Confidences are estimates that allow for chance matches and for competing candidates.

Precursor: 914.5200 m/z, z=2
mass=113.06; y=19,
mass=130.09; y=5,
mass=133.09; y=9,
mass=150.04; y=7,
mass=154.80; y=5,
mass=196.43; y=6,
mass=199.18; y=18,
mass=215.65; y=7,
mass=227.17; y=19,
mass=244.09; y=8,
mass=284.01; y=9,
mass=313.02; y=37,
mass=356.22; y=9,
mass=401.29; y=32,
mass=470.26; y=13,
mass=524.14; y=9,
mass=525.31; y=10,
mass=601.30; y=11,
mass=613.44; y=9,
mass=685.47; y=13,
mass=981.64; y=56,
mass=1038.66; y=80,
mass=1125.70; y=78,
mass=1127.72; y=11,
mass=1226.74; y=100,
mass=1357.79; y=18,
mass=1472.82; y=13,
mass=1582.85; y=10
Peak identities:
401.29	y(3) +LLR
613.44	y(5) +LV
981.64	y(9)
1038.66	y(10) +G
1125.70	y(11) +S
1226.74	y(12) +T
1357.79	y(13) +M
227.17	b(2) +LI
356.22	b(3) +E
470.26	b(4) +N
601.30	b(5) +M
1582.85	y(15)-H2O
199.18	a(2)
Rank 1: LIENMTSGPSLALVLLR with an M+1 precursor - probable
Modified residues: none; Chemical formula: C81H143N21O24S; Theoretical neutral mass: 1826.0336 Da; Cleavages seen: 9 of 16; Source protein: Thioredoxin domain-containing protein 3 (NME8, Q8N427); Position in protein: 374-390; Organism: Homo sapiens; Stretches of unproven order: P9-A12, L13-V14, L15-R17

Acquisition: Biological source: Homo sapiens. Proteins were cut into peptides with trypsin. Acquired with HCD fragmentation.